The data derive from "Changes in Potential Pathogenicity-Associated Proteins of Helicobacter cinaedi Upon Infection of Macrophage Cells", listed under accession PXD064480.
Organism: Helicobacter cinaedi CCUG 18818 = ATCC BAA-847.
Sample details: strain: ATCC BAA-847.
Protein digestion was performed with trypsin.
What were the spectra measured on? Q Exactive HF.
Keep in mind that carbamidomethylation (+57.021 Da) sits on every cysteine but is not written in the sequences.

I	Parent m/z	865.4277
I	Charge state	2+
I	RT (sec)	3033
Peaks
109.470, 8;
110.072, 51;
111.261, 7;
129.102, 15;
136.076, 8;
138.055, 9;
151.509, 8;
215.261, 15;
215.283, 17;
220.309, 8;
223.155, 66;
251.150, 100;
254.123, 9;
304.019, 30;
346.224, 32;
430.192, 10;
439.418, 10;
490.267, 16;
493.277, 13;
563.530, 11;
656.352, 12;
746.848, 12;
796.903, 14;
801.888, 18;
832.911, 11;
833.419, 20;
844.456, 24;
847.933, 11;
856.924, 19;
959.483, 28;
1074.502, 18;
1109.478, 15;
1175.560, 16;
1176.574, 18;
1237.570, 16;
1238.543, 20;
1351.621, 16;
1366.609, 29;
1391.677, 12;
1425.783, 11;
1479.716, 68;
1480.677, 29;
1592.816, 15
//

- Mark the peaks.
  * 844.456 = y7
* 959.483 = y8 +D
* 1074.502 = y9 +D
* 1237.570 = y10 +Y
* 1366.609 = y11 +E
* 1479.716 = y12 +L
* 1592.816 = y13 +L
* 796.903 = y13++
* 251.150 = b2 +HL
* 493.277 = b4 +LE
* 656.352 = b5 +Y
* 129.102 = y1-H2O
* 346.224 = b3-H2O
* 223.155 = a2
* 856.924 = precursor-NH3++
* 110.072 = imm H
* 136.076 = imm Y

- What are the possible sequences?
  HLLEYDDVANEQRK (0.99)

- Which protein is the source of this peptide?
  Protein translocase subunit SecA (secA, A0AAI8MM41), residues 599 to 612.

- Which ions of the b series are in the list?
  b2, b4 and b5.

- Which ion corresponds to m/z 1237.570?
  The m/z 1237.570 peak is y10, meaning the last 10 residues (YDDVANEQRK), charge 1+.